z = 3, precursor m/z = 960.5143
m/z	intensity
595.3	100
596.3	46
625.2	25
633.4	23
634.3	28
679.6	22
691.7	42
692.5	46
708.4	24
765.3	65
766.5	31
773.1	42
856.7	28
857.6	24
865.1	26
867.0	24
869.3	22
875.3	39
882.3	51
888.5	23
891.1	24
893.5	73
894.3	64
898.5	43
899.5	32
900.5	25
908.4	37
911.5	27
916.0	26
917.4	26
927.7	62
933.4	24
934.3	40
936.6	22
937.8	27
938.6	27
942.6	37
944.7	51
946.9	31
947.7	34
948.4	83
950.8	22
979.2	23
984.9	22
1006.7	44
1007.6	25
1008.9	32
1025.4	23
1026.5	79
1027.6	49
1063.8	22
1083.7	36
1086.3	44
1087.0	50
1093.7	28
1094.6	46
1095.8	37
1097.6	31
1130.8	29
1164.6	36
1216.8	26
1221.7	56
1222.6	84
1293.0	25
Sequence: [TMT6plex]-DIAQQLQSTC[Carbamidomethyl]VALGASIQGLPSHVR with an M+1 precursor
How sure: possible
Other contenders: [TMT6plex]-DIAQQLQSTC[Carbamidomethyl]VALGASIQ[Deamidated]GLPSHVR [unlikely]
Neutral mass: 2878.521 Da (M+1 peak)
Ion assignments, assuming the first: 595.3 y5 | 596.3 y5 M+1 | 708.4 y6 | 765.3 y7 | 766.5 y7 M+1 | 773.1 b12 2+ | 893.5 y8 or b15 2+ | 898.5 b6 | 899.5 b6 M+1 | 1006.7 y9 | 1007.6 y9 M+1 | 1026.5 b7 | 1027.6 b7 M+1 | 1086.3 b19 2+ | 1093.7 y10 | 1164.6 y11 | 1221.7 y12

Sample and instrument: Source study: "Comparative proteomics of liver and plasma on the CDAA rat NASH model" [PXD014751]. The sample comes from Rattus norvegicus. The digesting enzyme was trypsin. How were the spectra acquired? On Orbitrap Fusion Lumos, using CID. Fragment tolerance: 0.5 m/z.